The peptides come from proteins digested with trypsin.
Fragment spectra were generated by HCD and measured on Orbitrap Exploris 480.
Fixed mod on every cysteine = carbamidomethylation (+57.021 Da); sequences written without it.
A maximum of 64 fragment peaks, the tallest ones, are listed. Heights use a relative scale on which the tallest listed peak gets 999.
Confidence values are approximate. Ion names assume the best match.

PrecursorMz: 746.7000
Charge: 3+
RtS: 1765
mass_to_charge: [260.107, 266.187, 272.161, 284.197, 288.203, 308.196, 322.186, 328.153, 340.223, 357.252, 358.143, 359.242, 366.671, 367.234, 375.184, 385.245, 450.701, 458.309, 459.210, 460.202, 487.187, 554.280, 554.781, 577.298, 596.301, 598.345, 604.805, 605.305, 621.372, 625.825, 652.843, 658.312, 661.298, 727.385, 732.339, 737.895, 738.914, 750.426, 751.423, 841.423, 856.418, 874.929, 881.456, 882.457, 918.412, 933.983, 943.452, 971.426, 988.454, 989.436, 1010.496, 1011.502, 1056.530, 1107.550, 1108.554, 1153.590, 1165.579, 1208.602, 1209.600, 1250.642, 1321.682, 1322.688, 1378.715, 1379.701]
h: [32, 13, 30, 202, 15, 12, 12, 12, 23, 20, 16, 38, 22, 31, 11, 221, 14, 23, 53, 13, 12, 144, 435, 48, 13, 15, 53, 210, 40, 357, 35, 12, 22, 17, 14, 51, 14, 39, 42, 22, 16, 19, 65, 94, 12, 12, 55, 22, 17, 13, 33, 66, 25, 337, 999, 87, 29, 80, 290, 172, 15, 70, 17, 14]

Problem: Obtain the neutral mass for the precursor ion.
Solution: Result 2237.078 Da; calc: (m/z − 1.00728) × 3.

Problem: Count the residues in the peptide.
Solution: It contains 20 residues.

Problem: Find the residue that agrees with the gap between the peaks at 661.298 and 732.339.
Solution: The gap comes to 71.041. The residue that fits is alanine (A), residue mass 71.037.

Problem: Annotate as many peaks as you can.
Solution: 260.107 = b2, 322.186 = y2, 577.298 = y9^2+, 625.825 = y10^2+, 661.298 = b6, 727.385 = y5, 732.339 = b7, 856.418 = y6, 943.452 = y7, 971.426 = b10-NH3, 988.454 = b10, 1056.530 = y8, 1153.590 = y9, 1250.642 = y10, 1321.682 = y11, 1378.715 = y12

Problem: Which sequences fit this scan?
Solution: MQSSLNAQGAPPLSEEYLFR
Conf.: high
Probably mixed in: GIITPEMEYVALR [z=2] - 284.197 = b3, 288.203 = y2, 359.242 = y3, 385.245 = b4, 458.309 = y4, 621.372 = y5, 881.456 = y7, 1010.496 = y8, 1107.550 = y9, 1208.602 = y10